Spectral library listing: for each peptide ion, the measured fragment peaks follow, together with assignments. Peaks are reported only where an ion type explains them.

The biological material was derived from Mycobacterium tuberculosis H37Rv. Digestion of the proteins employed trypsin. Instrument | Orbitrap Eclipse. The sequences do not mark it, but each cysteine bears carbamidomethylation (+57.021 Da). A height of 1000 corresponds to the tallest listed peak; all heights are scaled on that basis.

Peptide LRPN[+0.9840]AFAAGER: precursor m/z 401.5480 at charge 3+
112.09 = 110 (R-NH3 immonium)
120.08 = 855 (F immonium)
158.09 = 323 (y1-NH3)
175.12 = 1000 (y1)
181.10 = 108 (y3²⁺)
253.17 = 318 (b2-NH3)
270.19 = 123 (b2)
342.18 = 322 (b6-NH3²⁺)
344.16 = 132 (y3-NH3)
361.19 = 332 (y3)
432.22 = 436 (y4)
482.28 = 822 (b4)
503.26 = 404 (y5)
553.31 = 421 (b5)
672.39 = 242 (a6)
700.38 = 292 (b6)
Estimated probability: 0.98

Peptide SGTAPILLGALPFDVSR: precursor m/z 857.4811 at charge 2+
120.08 = 88 (F immonium)
175.12 = 202 (y1)
183.15 = 227 (int PI-CO)
211.14 = 158 (int PI)
228.10 = 151 (b3-H2O)
246.11 = 107 (b3)
262.15 = 40 (y2)
299.14 = 166 (b4-H2O)
317.15 = 55 (b4)
324.23 = 238 (int PIL)
361.22 = 99 (y3)
386.20 = 42 (a5)
396.19 = 66 (b5-H2O)
414.20 = 51 (b5)
437.31 = 46 (int PILL)
509.28 = 63 (b6-H2O)
527.28 = 60 (b6)
565.37 = 58 (int PILLGA)
622.36 = 78 (b7-H2O)
720.37 = 465 (y6)
735.45 = 74 (b8-H2O)
833.45 = 197 (y7)
904.49 = 149 (y8)
961.51 = 1000 (y9)
1074.59 = 493 (y10)
1187.68 = 342 (y11)
1300.76 = 58 (y12)
1301.77 = 84 (y12+i)
1397.82 = 271 (y13)
Estimated probability: 0.99

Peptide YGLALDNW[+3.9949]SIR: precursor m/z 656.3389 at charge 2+
136.08 = 471 (Y immonium)
143.12 = 91 (int GL-CO)
157.13 = 132 (int LA-CO)
171.11 = 76 (int GL)
175.12 = 195 (y1)
185.13 = 73 (int LA)
193.10 = 92 (a2)
221.09 = 440 (b2)
242.15 = 124 (int GLA)
288.20 = 58 (y2)
334.18 = 375 (b3)
375.24 = 99 (y3)
377.22 = 80 (a4)
392.16 = 79 (int NW[+3.9949]S)
405.21 = 130 (b4)
548.28 = 90 (y4-NH3)
565.31 = 86 (y4)
679.35 = 436 (y5)
794.38 = 815 (y6)
889.45 = 52 (y7-H2O)
907.46 = 990 (y7)
961.47 = 35 (y8-NH3)
978.50 = 1000 (y8)
1091.59 = 133 (y9)
1148.61 = 279 (y10)
Estimated probability: 0.90